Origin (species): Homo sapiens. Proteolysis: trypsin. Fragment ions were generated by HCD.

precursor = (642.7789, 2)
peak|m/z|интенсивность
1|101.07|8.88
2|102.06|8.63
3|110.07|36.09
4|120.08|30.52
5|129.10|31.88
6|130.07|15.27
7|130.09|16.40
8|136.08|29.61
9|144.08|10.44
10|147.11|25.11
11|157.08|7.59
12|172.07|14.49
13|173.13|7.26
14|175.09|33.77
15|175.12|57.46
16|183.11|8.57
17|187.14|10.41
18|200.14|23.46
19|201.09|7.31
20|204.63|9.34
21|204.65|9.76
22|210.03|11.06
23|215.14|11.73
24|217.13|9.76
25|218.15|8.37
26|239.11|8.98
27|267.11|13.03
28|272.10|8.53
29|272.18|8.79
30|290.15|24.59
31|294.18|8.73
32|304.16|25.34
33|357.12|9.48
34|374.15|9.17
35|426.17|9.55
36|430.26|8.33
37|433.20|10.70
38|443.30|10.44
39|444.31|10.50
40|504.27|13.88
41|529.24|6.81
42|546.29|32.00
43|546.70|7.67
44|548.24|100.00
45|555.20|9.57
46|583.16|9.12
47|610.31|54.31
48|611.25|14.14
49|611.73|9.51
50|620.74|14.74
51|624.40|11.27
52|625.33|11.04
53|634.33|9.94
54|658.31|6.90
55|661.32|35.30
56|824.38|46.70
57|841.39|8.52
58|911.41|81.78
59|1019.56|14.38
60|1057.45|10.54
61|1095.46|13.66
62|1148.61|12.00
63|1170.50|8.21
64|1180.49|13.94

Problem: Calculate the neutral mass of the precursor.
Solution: 1283.543 Da [(m/z − 1.00728) × 2].

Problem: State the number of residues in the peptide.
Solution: It has 10 residues.

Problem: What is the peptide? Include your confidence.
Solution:
1. NGW[Oxidation]SYDIEER (prob. 90%)

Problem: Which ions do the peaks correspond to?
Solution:
102.06: E immonium
136.08: Y immonium
144.08: a_2
172.07: b_2
175.12: y_1
304.16: y_2
357.12: b_3-NH3
374.15: b_3
433.20: y_3
546.29: y_4
548.24: y_8-H2O^2+
661.32: y_5
824.38: y_6
911.41: y_7
1095.46: y_8-H2O
1170.50: y_9

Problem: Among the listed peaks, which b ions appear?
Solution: b2 and b3.

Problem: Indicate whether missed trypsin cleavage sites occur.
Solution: Count: 0.

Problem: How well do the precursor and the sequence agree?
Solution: That is an error of +1.1 ppm, since the calculated m/z is 642.7782.

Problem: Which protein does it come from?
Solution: NADH dehydrogenase [ubiquinone] iron-sulfur protein 4, mitochondrial (NDUFS4, O43181), residues 141 to 150.